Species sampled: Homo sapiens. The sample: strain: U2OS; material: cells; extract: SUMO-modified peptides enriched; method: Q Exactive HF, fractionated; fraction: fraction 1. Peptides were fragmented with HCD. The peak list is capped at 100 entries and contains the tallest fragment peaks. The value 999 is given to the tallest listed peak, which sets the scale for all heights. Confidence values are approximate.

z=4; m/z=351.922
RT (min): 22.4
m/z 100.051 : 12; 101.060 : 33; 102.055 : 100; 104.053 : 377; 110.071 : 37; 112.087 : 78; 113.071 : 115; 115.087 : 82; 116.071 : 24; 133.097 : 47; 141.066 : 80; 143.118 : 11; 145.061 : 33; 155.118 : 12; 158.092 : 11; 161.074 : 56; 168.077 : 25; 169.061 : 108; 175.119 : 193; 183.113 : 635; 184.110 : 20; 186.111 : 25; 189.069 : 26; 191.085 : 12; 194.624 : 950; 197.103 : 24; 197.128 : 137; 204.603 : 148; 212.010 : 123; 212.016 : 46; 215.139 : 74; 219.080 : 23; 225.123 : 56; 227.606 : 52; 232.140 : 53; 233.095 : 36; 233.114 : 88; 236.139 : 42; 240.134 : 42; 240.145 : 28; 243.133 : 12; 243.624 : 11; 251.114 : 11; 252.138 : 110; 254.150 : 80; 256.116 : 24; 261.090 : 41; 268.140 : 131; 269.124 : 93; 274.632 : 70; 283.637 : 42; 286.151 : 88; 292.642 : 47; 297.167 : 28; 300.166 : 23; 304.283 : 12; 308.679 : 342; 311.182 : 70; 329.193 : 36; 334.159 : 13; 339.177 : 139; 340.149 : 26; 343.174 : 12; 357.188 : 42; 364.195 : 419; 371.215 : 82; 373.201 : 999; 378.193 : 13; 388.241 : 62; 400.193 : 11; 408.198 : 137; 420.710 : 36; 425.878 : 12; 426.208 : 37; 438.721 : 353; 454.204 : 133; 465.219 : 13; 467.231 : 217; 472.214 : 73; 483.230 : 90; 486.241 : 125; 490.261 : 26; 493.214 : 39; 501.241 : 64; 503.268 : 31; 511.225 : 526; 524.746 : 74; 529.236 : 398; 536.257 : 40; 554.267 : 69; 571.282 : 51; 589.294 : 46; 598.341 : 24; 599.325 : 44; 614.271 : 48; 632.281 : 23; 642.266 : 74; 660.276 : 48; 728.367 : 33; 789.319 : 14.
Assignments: 175.119: y1 +R; 388.241: y3 +GR; 194.624: y3²⁺; 503.268: y4 +D; 252.138: y4²⁺; 308.679: y5²⁺ +L; 373.201: y6²⁺ +E; 438.721: y7²⁺ +M; 467.231: y8²⁺ +G; 524.746: y9²⁺ +N[Deamidated]; 425.878: y11³⁺ +RA; 286.151: b2 +ER; 357.188: b3 +A; 472.214: b4 +N[Deamidated]; 529.236: b5 +G; 660.276: b6 +M; 789.319: b7 +E; 158.092: y1-NH3; 371.215: y3-NH3; 186.111: y3-NH3²⁺; 486.241: y4-NH3; 243.133: y4-H2O²⁺; 243.624: y4-NH3²⁺; 598.341: y5-H2O; 599.325: y5-NH3; 300.166: y5-NH3²⁺; 728.367: y6-NH3; 364.195: y6-H2O²⁺; 268.140: b2-H2O; 269.124: b2-NH3; 339.177: b3-H2O; 454.204: b4-H2O; 227.606: b4-H2O²⁺; 511.225: b5-H2O; 256.116: b5-H2O²⁺; 642.266: b6-H2O; 102.055: a1; 329.193: a3; 501.241: a5; 632.281: a6; 161.074: GM-CO internal; 189.069: GM internal; 233.095: ME-CO internal; 261.090: ME internal; 343.174: RAN[Deamidated] internal; 400.193: RAN[Deamidated]G internal; 104.053: Imm-M; 112.087: Imm-R-NH3
Candidate sequences:
#1 ERAN[Deamidated]GMELDGRR, almost certain, 99%
Elemental formula: C54H93N21O21S | Matched intensity: 68% | Bond coverage: 10 of 11 | Order not shown by the fragments: G10-R11